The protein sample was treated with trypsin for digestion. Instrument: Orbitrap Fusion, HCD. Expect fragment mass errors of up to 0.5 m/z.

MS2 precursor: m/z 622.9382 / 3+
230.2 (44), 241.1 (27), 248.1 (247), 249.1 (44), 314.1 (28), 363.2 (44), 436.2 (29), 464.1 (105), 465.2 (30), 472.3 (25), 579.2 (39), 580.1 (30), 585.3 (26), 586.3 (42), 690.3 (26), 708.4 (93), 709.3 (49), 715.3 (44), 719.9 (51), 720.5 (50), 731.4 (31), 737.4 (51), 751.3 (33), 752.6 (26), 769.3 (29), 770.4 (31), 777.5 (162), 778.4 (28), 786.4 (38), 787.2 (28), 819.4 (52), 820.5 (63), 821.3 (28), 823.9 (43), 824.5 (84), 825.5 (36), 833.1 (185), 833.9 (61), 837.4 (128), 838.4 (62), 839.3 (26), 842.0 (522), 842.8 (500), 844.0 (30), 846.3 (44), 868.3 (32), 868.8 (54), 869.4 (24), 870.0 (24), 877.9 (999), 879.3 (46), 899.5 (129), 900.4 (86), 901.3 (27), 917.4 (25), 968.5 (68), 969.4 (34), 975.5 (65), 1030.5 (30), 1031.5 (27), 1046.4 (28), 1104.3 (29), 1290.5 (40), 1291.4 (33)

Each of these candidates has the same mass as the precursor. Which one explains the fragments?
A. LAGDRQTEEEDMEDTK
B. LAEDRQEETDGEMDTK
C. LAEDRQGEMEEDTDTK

C

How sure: 99%
Peak labels: 248.1 y2; 363.2 y3; 464.1 y4; 579.2 y5; 708.4 y6; 837.4 y7; 968.5 y8; 719.9 y12(2+); 777.5 y13(2+); 842.0 y14(2+); 877.9 y15(2+); 314.1 b3; 770.4 b7; 899.5 b8; 1030.5 b9; 230.2 y2-18; 690.3 y6-18; 819.4 y7-18; 833.1 y14-18(2+); 465.2 y4+i; 709.3 y6+i; 838.4 y7+i; 900.4 b8+i; 969.4 y8+i